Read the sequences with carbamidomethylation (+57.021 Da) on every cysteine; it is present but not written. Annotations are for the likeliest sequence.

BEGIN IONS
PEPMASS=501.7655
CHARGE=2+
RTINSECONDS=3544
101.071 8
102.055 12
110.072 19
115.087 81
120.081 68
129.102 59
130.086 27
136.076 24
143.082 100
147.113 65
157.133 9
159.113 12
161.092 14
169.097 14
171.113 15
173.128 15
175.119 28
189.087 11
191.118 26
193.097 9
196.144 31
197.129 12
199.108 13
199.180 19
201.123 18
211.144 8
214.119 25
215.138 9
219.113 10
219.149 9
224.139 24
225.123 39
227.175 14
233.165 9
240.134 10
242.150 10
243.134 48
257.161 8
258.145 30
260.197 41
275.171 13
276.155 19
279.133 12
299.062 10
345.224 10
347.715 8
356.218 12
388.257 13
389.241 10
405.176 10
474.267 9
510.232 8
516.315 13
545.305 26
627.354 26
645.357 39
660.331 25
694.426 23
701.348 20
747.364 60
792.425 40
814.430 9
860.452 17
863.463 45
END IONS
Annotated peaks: 102.055 E immonium | 115.087 a(2) | 143.082 b(2) | 175.119 y(1) | 345.224 y(3) | 474.267 y(4) | 545.305 y(5) | 660.331 y(6) | 747.364 y(7) | 860.452 y(8)
Best candidate: AALSDAELGR - confident, 99%
Molecular formula: C41H71N13O16; Calculated monoisotopic mass: 1001.5142 Da; Precursor mass error: +2.3 ppm; Matched intensity: 25%; Bond coverage: 7 of 9; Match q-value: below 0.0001; Protein: Proline-rich protein 36 (PRR36, Q9H6K5); Taxon: Homo sapiens

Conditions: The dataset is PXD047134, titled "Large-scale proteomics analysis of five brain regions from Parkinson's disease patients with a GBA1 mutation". Sample species: Homo sapiens. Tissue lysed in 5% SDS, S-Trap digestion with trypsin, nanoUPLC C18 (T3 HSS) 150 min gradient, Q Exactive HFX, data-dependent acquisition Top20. Sample details: material: brain tissue; clinical group: idiopathic Parkinson's disease. The protein sample was treated with trypsin for digestion. For these spectra the fragmentation method was HCD.